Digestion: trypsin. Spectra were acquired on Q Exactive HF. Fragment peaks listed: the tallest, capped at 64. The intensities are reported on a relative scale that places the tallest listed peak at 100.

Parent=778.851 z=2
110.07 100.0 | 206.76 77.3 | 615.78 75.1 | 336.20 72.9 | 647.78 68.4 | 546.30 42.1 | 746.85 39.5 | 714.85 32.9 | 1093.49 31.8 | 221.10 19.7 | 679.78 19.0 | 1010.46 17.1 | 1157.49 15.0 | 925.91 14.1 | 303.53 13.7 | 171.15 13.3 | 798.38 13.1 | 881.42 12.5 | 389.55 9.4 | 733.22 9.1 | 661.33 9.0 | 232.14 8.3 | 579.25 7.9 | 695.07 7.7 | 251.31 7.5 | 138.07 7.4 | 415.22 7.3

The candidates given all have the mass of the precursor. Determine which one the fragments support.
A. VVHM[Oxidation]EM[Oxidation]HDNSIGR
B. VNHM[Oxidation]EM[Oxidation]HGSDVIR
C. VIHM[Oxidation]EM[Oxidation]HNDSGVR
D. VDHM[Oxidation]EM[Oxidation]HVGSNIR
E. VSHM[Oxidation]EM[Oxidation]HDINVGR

A

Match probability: 0.99
Interpreted peaks:
| m/z | ion |
|---|---|
| 232.14 | y(2) |
| 546.30 | y(5) |
| 661.33 | y(6) |
| 798.38 | y(7) |
| 679.78 | y(11)(2+) |
| 336.20 | b(3) |
| 881.42 | y(8)-CH4SO |
| 1010.46 | y(9)-CH4SO |
| 647.78 | y(11)-CH4SO(2+) |
| 171.15 | a(2) |
| 746.85 | p-CH4SO(2+) |
| 110.07 | Imm-H |